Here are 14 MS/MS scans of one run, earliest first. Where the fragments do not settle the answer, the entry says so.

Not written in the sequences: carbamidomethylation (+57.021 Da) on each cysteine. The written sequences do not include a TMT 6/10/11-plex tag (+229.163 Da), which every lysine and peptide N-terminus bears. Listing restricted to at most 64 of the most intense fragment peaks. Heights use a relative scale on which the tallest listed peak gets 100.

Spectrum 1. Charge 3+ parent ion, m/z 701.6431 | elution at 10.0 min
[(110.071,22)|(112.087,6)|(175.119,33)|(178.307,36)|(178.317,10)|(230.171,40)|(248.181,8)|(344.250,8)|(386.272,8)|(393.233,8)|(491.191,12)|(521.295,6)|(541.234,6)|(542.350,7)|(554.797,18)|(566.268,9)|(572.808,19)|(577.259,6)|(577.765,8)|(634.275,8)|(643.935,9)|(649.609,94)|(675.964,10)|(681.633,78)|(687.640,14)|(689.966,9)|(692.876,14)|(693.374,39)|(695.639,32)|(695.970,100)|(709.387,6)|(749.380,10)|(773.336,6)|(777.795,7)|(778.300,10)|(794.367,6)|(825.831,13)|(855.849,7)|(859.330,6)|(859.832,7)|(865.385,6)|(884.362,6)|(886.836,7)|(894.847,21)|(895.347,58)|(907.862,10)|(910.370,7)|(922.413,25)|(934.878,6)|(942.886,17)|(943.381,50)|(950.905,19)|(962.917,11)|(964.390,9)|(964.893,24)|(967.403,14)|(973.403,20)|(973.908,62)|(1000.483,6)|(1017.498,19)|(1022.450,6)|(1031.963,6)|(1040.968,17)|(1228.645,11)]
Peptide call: none found

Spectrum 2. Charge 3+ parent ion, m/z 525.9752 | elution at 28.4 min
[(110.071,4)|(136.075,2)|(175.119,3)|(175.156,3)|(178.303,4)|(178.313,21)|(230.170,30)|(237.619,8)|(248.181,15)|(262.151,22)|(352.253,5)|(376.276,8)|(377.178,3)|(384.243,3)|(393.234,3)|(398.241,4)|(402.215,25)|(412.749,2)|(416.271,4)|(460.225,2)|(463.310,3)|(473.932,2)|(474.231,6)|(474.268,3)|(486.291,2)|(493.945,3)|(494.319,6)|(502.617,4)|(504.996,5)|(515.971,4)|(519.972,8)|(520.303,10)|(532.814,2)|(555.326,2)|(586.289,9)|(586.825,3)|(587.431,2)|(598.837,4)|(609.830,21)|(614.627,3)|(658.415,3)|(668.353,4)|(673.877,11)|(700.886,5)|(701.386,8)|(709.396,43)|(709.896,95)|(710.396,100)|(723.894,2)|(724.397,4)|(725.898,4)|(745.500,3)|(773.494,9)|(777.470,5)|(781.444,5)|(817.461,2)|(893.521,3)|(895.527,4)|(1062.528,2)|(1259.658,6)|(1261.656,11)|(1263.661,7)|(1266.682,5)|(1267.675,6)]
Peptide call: not identified

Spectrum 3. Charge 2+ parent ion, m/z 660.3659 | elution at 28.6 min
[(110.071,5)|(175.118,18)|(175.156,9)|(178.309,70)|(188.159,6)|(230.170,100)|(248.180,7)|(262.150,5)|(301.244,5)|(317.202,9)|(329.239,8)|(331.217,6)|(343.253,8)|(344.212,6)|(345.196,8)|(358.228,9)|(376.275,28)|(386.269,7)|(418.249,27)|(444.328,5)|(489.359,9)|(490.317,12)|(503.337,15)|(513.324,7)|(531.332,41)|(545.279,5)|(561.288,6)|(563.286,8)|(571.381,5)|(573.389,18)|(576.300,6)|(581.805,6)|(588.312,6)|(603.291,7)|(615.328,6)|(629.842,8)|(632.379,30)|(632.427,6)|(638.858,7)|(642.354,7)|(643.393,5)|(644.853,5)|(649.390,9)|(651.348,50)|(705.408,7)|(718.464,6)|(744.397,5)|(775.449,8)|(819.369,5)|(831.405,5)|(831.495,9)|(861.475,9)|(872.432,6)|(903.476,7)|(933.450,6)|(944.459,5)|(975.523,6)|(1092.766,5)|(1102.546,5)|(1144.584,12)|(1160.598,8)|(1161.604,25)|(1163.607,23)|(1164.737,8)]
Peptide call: no peptide assigned

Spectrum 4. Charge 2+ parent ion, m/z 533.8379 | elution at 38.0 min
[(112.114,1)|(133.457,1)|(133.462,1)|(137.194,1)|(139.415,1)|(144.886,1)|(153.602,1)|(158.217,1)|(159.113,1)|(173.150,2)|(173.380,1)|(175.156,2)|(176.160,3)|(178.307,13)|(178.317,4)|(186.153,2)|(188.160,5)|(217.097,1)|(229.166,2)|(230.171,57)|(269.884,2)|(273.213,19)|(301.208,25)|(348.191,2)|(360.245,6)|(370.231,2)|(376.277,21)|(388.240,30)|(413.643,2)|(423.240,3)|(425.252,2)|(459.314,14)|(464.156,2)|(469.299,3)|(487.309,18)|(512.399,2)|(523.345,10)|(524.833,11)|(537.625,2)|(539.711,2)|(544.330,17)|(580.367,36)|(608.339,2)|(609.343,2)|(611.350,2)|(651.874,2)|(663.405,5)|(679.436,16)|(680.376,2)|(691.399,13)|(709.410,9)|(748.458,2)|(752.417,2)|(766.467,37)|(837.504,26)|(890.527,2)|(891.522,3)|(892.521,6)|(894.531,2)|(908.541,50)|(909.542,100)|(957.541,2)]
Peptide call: no peptide assigned

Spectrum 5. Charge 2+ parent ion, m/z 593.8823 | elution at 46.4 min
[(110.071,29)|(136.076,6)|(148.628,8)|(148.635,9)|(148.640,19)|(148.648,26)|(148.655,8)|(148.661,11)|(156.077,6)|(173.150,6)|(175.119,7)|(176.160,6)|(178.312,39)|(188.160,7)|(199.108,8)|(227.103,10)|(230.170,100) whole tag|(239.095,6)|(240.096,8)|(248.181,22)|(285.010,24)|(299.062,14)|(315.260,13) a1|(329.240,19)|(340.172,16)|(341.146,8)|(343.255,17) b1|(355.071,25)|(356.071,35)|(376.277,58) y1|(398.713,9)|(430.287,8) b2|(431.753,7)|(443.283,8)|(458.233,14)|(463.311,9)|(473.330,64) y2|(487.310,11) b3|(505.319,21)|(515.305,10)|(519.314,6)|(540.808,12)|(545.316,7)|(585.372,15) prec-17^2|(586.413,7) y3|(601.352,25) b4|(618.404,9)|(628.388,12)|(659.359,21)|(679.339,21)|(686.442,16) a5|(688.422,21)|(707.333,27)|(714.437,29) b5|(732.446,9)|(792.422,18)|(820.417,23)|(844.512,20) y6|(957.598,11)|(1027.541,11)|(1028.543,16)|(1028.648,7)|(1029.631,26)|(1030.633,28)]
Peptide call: LSGNIPK
Conf.: fair, 75%
Other candidates: ISGNIPK [speculative, 5%]; none of these [speculative, 20%]

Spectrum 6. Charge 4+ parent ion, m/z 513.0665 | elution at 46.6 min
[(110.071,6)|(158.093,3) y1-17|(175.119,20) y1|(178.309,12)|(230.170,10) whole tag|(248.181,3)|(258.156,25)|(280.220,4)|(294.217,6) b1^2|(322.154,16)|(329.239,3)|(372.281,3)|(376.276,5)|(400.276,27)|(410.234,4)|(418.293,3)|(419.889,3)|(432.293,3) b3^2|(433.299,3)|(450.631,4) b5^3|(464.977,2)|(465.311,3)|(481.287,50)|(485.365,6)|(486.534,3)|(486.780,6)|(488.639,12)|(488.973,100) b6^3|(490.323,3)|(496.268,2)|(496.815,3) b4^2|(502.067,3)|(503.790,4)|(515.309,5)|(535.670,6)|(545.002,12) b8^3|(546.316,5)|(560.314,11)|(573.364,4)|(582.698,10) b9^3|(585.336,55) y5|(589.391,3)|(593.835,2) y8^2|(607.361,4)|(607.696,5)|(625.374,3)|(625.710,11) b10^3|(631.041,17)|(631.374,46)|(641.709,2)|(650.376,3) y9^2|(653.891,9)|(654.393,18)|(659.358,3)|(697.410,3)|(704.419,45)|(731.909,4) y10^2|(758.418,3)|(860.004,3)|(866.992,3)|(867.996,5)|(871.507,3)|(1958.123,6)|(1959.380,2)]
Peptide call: KYIEKDPALER
Conf.: good, 85%
Other candidates: none of these [speculative, 15%]
Modifications: only the fixed ones

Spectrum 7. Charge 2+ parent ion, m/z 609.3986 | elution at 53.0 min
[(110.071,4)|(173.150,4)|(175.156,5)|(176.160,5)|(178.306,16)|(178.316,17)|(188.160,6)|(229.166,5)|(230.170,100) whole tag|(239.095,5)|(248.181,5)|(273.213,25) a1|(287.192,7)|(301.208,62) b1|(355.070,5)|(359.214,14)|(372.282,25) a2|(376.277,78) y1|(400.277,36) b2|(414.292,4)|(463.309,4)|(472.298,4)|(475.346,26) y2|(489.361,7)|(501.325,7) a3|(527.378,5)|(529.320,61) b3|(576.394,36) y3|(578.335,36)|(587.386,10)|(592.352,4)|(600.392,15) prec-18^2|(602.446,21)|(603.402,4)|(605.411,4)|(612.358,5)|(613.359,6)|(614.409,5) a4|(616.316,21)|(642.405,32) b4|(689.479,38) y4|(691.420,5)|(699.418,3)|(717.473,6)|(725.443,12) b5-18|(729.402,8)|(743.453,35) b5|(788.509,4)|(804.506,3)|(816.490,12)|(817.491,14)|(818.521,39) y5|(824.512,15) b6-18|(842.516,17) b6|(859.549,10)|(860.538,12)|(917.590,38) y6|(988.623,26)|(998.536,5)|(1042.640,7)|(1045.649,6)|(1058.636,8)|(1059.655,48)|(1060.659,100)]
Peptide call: AVELTVK
Conf.: good, 90%
Other candidates: nothing close
Modifications: only the fixed ones

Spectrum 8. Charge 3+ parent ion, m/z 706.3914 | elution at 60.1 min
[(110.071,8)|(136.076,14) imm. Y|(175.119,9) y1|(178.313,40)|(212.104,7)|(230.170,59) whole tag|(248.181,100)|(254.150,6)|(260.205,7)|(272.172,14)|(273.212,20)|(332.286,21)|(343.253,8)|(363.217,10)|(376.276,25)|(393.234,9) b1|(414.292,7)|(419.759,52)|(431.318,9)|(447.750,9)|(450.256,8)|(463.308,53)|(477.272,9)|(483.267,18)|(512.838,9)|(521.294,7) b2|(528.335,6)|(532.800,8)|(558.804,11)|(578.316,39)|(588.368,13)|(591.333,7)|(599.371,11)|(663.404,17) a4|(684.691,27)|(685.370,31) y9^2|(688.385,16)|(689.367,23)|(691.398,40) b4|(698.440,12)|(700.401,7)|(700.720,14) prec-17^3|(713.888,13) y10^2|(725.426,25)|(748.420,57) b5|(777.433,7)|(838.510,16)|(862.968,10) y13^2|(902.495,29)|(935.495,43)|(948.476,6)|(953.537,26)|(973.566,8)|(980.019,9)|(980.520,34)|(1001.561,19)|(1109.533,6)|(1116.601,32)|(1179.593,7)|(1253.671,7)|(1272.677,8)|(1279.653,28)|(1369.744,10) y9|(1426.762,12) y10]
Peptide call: YQAVGVTTQCKTFR
Conf.: tentative, 40%
Other candidates: none of these [tentative, 60%]

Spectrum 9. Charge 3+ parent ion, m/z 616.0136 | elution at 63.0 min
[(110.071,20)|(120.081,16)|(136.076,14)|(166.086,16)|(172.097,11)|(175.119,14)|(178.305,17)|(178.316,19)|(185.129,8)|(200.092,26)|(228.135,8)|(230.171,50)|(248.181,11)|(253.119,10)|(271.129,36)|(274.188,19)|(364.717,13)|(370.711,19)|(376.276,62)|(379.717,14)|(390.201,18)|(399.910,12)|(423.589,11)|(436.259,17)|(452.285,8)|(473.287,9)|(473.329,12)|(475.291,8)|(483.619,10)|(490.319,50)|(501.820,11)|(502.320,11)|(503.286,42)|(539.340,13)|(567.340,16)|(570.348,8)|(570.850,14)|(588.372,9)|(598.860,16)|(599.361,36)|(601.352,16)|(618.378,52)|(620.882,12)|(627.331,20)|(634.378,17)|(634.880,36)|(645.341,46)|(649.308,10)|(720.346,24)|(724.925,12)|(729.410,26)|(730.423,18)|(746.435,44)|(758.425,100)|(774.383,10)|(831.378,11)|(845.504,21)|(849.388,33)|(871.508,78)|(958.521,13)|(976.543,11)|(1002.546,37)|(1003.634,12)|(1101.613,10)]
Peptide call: unassigned

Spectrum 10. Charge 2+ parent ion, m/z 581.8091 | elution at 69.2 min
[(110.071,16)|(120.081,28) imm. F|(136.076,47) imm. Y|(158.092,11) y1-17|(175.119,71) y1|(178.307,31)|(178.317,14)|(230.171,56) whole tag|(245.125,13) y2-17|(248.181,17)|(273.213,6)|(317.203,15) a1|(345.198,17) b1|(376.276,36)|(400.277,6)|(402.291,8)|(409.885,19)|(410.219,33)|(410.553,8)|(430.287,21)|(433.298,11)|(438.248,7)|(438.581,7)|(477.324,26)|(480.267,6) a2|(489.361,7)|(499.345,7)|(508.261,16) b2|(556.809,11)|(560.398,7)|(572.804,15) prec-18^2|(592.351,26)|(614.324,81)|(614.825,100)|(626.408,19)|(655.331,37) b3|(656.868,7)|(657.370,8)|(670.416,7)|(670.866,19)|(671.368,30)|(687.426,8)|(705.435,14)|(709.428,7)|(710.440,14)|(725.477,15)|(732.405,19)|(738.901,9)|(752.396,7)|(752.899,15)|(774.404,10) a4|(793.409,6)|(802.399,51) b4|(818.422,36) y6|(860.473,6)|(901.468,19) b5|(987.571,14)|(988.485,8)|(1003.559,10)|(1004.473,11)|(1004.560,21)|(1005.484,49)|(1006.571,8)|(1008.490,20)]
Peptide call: DYFFVSR
Conf.: fair, 80%
Other candidates: none of these [speculative, 20%]

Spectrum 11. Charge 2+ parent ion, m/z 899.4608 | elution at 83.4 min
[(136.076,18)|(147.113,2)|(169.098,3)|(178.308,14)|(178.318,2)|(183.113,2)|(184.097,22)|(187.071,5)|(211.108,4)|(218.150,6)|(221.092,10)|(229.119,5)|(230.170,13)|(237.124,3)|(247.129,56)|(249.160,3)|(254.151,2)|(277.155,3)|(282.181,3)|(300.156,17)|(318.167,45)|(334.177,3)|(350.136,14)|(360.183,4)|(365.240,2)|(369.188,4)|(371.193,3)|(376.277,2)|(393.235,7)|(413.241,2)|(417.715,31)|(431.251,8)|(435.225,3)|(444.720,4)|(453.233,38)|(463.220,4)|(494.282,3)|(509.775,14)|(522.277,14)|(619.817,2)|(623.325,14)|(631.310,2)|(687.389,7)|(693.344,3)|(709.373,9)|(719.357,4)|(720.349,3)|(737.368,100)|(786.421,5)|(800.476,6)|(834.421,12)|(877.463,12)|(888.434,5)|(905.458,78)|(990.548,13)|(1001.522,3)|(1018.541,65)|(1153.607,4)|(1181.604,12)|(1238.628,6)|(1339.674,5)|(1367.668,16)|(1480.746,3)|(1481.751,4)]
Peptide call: no confident match

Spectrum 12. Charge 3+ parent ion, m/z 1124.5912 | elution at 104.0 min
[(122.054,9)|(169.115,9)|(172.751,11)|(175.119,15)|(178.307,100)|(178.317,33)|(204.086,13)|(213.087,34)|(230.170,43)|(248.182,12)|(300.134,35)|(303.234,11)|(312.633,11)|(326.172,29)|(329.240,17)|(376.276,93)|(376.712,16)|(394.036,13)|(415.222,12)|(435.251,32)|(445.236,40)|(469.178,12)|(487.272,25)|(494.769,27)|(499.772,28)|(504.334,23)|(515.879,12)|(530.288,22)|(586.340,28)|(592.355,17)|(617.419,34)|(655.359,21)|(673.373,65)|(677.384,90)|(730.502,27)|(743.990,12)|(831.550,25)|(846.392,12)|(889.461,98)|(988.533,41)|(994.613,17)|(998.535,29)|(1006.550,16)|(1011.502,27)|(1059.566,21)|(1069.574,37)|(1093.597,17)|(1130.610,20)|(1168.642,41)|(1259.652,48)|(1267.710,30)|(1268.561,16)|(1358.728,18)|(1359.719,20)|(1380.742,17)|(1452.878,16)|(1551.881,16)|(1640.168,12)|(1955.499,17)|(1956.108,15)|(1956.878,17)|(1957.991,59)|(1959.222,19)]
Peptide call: no confident match

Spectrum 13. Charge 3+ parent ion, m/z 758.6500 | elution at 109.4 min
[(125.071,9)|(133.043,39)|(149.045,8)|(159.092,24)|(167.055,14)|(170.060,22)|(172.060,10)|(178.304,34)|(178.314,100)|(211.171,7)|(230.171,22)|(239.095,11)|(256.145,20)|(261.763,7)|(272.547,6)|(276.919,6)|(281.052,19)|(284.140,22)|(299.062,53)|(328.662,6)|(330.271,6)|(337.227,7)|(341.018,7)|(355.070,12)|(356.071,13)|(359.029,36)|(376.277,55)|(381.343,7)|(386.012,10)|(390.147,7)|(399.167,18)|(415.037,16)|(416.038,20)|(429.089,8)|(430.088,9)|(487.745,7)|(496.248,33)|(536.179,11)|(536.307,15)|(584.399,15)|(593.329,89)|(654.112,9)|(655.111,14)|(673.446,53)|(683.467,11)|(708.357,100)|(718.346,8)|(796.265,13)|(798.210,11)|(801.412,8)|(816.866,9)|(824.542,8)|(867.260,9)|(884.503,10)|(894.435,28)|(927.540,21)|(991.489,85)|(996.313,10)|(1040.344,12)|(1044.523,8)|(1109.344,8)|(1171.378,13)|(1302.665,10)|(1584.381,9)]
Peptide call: unassigned

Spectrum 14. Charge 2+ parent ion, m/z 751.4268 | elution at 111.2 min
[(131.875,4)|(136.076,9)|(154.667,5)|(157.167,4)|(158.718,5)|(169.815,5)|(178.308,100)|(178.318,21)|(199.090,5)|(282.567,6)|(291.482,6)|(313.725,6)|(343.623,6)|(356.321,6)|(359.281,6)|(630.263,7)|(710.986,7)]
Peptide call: no reliable match

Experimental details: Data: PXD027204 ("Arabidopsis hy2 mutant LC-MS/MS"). The sample material stems from Arabidopsis thaliana. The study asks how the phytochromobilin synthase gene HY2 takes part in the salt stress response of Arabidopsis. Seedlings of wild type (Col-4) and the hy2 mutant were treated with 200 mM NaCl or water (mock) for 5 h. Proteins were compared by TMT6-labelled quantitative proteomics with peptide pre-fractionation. Recorded for this sample: strain: Col-4; material: seedlings; genotype: wild type; medium: half-strength Murashige and Skoog, 1% sucrose, agar; fraction: 5. Proteolysis: trypsin. Run on Orbitrap Fusion Lumos, fragmented with HCD.